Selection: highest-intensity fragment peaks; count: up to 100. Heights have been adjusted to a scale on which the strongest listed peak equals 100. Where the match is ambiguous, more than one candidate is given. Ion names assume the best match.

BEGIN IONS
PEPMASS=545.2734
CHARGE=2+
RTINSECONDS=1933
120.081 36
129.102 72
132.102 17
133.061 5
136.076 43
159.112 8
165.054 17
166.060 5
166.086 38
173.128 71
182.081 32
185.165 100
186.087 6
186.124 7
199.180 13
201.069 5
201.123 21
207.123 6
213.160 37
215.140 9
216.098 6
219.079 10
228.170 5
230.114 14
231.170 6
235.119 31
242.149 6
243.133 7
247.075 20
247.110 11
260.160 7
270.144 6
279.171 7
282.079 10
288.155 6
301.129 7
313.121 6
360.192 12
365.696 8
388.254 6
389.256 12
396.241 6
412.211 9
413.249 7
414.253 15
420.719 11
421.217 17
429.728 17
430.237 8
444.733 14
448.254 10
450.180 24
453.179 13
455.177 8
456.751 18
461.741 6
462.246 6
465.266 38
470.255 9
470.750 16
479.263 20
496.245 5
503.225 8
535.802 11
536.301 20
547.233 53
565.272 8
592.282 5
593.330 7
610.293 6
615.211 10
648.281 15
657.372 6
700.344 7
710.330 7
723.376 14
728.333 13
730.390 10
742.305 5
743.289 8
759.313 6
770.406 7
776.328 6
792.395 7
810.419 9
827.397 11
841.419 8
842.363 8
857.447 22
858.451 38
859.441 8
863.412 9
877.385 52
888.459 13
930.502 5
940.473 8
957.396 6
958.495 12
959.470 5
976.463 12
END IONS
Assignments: 136.076 -> Y immonium; 185.165 -> a2; 213.160 -> b2; 313.121 -> y2; 450.180 -> y3; 461.741 -> b8-H2O^2; 462.246 -> b8-H2O^2+i; 470.750 -> b8^2; 547.233 -> y4; 648.281 -> y5; 759.313 -> y6-NH3; 877.385 -> y7; 976.463 -> y8
Matches:
  IVTQTPHYM (confidence 0.99)
Modified residues: none; Molecular formula: C49H76N12O14S; Theoretical neutral mass: 1088.5325 Da; Share of listed intensity explained: 25%; Bond coverage: 7 of 8; Organism: Homo sapiens; Order taken from the database: T3-Q4

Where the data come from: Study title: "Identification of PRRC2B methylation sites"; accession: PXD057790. Organism: Homo sapiens. Recorded for this sample: strain: HEK 293T; extract: chymotrypsin digest. Proteins were proteolysed with chymotrypsin. The fragmentation method was HCD, and the measurements were made on Q Exactive.